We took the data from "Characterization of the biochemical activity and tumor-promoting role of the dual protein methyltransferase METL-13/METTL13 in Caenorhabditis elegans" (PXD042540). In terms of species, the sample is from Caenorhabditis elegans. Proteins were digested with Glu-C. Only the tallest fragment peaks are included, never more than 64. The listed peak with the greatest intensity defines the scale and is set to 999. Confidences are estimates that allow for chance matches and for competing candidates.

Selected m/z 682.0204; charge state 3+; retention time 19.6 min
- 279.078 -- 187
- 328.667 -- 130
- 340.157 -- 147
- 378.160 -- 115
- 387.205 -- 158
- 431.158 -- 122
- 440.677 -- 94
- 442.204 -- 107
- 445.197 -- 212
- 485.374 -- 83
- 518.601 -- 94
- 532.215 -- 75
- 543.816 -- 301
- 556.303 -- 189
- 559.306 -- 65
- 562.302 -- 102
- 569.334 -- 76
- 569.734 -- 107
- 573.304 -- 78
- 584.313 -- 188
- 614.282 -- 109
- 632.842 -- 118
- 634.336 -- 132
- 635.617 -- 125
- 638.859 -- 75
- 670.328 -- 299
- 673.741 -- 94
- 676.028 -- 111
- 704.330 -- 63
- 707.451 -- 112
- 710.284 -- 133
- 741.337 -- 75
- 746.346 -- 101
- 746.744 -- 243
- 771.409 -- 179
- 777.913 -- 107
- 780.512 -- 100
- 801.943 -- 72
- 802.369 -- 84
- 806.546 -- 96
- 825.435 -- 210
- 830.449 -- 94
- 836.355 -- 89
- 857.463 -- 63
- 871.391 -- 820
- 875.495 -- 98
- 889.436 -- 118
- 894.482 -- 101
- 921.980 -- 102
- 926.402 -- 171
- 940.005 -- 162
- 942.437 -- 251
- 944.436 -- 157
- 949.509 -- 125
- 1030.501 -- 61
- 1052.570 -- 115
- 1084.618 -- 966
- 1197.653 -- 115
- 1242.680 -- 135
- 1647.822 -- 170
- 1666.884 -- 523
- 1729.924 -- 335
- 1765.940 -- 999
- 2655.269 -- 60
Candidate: TTATQNANSAPLLRNLVME
Certainty: 90%
Formula: C85H146N26O30S; Error: -1.2 ppm; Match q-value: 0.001; Neutral mass: 2043.039 Da
Ions assigned:
707.451,internal PLLRNL
771.409,y14^2
802.369,b8
825.435,b16-17^2
871.391,b9-18
1084.618,y9
1242.680,y11
1666.884,b16
1765.940,b17